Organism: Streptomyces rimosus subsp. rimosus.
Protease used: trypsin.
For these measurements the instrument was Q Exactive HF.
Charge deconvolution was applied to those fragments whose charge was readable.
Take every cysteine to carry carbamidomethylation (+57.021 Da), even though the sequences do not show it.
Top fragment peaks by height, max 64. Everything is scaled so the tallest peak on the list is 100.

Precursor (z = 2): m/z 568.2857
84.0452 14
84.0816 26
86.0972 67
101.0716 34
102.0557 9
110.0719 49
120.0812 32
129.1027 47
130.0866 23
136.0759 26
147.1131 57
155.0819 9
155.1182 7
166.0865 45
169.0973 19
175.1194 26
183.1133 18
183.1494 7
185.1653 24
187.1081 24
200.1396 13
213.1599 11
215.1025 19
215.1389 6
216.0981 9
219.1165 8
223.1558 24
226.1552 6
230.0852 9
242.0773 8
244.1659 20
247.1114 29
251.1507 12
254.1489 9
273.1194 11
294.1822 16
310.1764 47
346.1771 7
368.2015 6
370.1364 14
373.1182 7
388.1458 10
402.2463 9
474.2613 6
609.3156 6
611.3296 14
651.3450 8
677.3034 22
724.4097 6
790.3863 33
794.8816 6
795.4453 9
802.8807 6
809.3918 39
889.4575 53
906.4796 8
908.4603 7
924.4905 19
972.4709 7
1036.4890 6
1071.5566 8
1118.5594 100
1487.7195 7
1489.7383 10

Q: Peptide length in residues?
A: 9 residues in total.

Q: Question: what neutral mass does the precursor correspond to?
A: Multiplying (m/z − 1.00728) by 2 gives a neutral mass of 1134.557 Da.

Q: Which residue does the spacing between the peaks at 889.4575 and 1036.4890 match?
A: The gap is 147.0315, which matches methionine (M) with oxidation, residue mass 147.0354.

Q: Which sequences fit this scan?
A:
* VM[Oxidation]VICDNLR (very strong)

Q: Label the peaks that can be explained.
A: Imm-L/I at 86.0972; y1 at 175.1194; b2-CH4SO at 183.1133; a2 at 219.1165; b2 at 247.1114; b3 at 346.1771; y3 at 402.2463; y5 at 677.3034; y6 at 790.3863; y7 at 889.4575; y8 at 1036.4890

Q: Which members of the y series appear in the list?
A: y1, y3, y5, y6, y7 and y8.

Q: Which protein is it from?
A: Large ribosomal subunit protein bL36 (rpmJ, A0ABY3Z8X6), residues 23 to 31.

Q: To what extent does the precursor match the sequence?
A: Against the calculated m/z of 568.2836, the error is +3.8 ppm.

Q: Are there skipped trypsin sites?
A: No, none.